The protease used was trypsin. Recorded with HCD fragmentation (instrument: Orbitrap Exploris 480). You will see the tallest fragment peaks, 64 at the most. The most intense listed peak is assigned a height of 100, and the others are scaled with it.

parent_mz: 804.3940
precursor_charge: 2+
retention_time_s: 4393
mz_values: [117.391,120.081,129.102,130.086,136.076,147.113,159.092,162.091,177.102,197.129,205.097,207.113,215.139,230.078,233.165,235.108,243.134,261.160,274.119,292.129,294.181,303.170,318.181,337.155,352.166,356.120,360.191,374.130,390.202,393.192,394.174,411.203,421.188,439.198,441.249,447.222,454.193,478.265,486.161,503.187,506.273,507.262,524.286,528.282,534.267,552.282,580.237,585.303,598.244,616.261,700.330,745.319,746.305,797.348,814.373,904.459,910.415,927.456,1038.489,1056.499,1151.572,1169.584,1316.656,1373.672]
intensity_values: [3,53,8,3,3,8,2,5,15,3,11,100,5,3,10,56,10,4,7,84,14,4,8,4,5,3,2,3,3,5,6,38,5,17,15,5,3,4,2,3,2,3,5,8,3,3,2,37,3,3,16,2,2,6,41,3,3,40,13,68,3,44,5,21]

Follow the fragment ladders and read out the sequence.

At charge 2+, a precursor m/z of 804.3940 gives a neutral mass of 1606.773 Da.

We read the y series from the C-terminus, starting from water plus a proton (19.018):
y1 147.113: +128.095 = K
y2 294.181: +147.068 = F
y3 441.249: +147.068 = F
y4 528.282: +87.033 = S
y5 585.303: +57.021 = G
y6 700.330: +115.027 = D
y7 814.373: +114.043 = N
y8 927.456: +113.083 = L/I
y9 1056.499: +129.043 = E
y10 1169.584: +113.085 = L/I
y11 1316.656: +147.072 = F
y12 1373.672: +57.016 = G
From the last y ion to the intact peptide (MH+): 234.11 = possibly A + Y, or F + S, or H + P (order not shown)

Starting from a proton (1.007), the b series reads from the N-terminus:
b2 235.108: +234.101 = possibly A + Y, or F + S, or H + P (order not shown)
b3 292.129: +57.021 = G
b4 439.198: +147.069 = F
b5 552.282: +113.084 = L/I

These singly charged ions give only part of the sequence: <234.101>GFLELNDGSFFK. Mass does not tell L from I, so L stands for either.

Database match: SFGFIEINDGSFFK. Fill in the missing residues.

SF accounts for the 234.101 gap (calc. 234.100).
Its calculated mass is 1606.767 Da, and the precursor gives 1606.773.

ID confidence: firm, 99%
Fragment annotation: {"y1": 147.11, "y2": 294.18, "y3": 441.25, "y4": 528.28, "y5": 585.30, "y6": 700.33, "y7": 814.37, "y8": 927.46, "y9": 1056.50, "y10": 1169.58, "y11": 1316.66, "y12": 1373.67, "b2": 235.11, "b3": 292.13, "b4": 439.20, "b5": 552.28, "y1-H2O": 129.10, "y1-NH3": 130.09, "y7-NH3": 797.35, "y9-H2O": 1038.49, "y10-H2O": 1151.57, "b3-H2O": 274.12, "b4-H2O": 421.19, "b5-H2O": 534.27, "a2": 207.11, "a4": 411.20, "a5": 524.29, "int. FG-CO": 177.10, "int. FG": 205.10, "int. IE-CO": 215.14, "int. ND": 230.08, "int. FI-CO": 233.17, "int. IE": 243.13, "int. FI": 261.16, "int. GFI": 318.18, "int. FGF": 352.17, "int. NDGS": 374.13, "int. FIE": 390.20, "int. GFIE": 447.22, "imm F": 120.08}